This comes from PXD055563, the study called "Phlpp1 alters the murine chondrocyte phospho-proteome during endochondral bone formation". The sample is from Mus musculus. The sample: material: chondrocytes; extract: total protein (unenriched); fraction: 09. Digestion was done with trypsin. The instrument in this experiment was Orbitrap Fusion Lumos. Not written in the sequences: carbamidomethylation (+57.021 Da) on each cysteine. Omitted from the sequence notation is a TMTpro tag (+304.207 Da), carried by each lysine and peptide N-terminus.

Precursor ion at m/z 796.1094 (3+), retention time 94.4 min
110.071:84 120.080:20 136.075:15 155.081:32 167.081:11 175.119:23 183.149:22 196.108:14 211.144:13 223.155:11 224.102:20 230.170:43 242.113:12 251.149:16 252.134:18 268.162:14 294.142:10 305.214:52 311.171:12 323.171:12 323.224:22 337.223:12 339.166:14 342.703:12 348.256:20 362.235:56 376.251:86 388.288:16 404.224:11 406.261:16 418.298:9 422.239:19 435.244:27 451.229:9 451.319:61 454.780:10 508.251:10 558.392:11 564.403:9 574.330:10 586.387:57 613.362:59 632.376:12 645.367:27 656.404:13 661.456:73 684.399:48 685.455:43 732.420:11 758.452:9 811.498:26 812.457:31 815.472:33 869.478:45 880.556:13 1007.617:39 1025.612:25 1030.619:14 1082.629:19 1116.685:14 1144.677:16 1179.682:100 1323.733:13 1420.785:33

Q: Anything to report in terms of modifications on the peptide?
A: Nope.

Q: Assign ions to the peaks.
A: 175.119 -> y1 | 404.224 -> y4 | 574.330 -> y6 | 645.367 -> y7 | 758.452 -> y8 | 815.472 -> y9 | 1025.612 -> y11 | 1082.629 -> y12 | 1179.682 -> y13 | 1323.733 -> y15 | 1420.785 -> y16 | 362.235 -> b1 | 613.362 -> b4 | 684.399 -> b5 | 812.457 -> b6 | 869.478 -> b7 | 656.404 -> a5 | 224.102 -> int PGS-H2O | 242.113 -> int PGS | 252.134 -> int PPG | 323.171 -> int PPGA | 339.166 -> int PPGS | 422.239 -> int PGPLG | 451.229 -> int PPGAQ | 508.251 -> int PPGAQG | 305.214 -> tag ion

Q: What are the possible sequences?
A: GPPGAQGPPGSPGPLGIAGLTGAR (prob. 99%)

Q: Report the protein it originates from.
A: Collagen alpha-1(III) chain (Col3a1, P08121), residues 932 to 955.

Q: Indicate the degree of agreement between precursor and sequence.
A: Calculated m/z: 796.1103; error: -1.1 ppm.

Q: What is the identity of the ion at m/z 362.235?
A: The peak at m/z 362.235 is b1: the first residue (G), charge 1+.